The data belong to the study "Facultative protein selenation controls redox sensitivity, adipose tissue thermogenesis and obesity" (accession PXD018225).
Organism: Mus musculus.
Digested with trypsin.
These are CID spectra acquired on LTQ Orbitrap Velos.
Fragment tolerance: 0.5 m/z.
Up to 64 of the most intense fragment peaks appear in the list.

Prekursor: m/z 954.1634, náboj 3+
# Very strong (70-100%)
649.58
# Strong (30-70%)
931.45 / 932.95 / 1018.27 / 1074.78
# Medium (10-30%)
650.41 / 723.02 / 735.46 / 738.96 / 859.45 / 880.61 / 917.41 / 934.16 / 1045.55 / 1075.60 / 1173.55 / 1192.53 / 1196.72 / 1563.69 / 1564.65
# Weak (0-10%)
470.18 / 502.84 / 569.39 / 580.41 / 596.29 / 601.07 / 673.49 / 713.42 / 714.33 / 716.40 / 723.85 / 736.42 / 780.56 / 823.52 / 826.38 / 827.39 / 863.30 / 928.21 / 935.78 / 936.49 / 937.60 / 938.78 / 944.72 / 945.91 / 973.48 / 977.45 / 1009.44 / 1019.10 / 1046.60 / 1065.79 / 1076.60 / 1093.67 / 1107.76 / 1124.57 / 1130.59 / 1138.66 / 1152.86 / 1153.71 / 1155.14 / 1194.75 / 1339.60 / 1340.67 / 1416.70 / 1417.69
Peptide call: C[+125.0477]LQSGVLFQDEAFPPVSHSLGFK[+229.1629], 99%
Modifications: N-ethylmaleimide on C1 and a TMT 6/10/11-plex tag on K23
Precursor mass error: +7.5 ppm
Matched intensity: 45%
Bonds covered: 13 of 22
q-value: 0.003
Species: Mus musculus
Stretches of unproven order: C1-Q3, G5-V6, D10-A12, P15-V16, S19-L20, G21-K23
Peak labels: y3+ 580.41; y5+ 780.56; y6+ 917.41; y7++ 502.84; y9++ 601.07; y10++ 649.58; y11++ 723.02; y14++ 880.61; y15++ 944.72; y16++ 1018.27; y17++ 1074.78; y19++ 1152.86; b3+ 470.18; b6+ 713.42; b7+ 826.38; b8+ 973.48; b12+ 1416.70; b13+ 1563.69; b5-H2O+ 596.29; b12+ 13C 1417.69; b13+ 13C 1564.65